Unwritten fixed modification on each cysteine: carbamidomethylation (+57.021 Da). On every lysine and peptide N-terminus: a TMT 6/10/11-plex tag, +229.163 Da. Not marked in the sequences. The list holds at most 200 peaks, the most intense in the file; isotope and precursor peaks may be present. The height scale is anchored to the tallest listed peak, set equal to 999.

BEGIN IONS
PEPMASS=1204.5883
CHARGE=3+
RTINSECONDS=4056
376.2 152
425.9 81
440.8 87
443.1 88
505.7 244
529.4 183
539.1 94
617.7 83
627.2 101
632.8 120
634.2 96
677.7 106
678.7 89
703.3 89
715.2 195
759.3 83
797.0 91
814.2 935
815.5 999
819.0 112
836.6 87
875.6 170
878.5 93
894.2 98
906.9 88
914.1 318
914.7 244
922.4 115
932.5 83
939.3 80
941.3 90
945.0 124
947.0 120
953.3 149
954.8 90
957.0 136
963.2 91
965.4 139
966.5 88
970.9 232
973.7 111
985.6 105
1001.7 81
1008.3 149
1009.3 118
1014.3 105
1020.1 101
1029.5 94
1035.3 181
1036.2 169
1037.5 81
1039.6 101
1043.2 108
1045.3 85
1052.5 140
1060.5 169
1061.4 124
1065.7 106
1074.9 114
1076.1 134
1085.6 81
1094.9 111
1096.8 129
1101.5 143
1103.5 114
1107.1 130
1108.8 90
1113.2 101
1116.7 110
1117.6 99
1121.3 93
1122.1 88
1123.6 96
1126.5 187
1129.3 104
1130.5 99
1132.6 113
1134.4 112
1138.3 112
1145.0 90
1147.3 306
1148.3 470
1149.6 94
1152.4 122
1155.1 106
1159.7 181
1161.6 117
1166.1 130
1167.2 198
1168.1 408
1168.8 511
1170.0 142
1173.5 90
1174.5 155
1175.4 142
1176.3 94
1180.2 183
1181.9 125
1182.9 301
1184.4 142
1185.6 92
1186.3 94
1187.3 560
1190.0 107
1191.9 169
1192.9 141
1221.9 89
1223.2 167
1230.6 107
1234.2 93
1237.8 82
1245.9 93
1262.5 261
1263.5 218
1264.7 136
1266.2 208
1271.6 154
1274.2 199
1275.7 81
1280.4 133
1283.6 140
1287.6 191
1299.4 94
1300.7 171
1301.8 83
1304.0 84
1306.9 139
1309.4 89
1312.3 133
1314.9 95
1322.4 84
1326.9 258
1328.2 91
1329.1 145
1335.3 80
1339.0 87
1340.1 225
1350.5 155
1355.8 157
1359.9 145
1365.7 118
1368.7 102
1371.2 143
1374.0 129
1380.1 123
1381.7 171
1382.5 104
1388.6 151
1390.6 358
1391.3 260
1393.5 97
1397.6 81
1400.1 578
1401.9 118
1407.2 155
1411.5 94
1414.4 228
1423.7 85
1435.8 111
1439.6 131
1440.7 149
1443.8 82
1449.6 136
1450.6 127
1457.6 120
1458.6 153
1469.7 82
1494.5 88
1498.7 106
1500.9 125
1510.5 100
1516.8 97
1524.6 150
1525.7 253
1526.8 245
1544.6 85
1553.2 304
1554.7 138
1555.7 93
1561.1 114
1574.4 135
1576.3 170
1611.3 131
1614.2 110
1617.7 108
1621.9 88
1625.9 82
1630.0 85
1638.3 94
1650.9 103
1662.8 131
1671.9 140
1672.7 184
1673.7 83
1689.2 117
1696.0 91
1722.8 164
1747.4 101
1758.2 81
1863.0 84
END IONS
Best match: DIEQVPQQPTYVQALFDFDPQ(deam)EDGELGFR
Estimated probability: 0.70
Other contenders: DIEQVPQQPTYVQALFDFDPQEDGELGFR via the M+1 peak 0.10
The extra dalton could be deamidation or an isotope peak.
Marked peaks for the leading candidate: [(922.4, "y8"), (1148.3, "y10"), (1525.7, "y13"), (1672.7, "y14"), (1174.5, "y20++"), (1223.2, "y21++"), (1400.1, "y24++"), (715.2, "b4"), (814.2, "b5"), (1039.6, "b7"), (1365.7, "b10"), (914.1, "b14++"), (1390.6, "y24-H2O++"), (1526.8, "y13 M+1"), (1673.7, "y14 M+1")]

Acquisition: Taxon: Homo sapiens. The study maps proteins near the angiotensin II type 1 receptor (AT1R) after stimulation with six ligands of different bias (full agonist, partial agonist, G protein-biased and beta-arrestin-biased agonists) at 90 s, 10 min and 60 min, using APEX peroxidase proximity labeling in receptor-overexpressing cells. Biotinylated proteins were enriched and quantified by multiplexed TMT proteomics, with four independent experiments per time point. Sample details: material: cells (streptavidin-enriched proximity-labeled proteins); genotype: doxycycline-inducible AT1R-APEX overexpression; extract: biotin-streptavidin enrichment; method: TMT multiplexed labeling, Orbitrap. Protease for the digest: trypsin. Dissociation method: CID. Expect fragment mass errors of up to 0.5 m/z.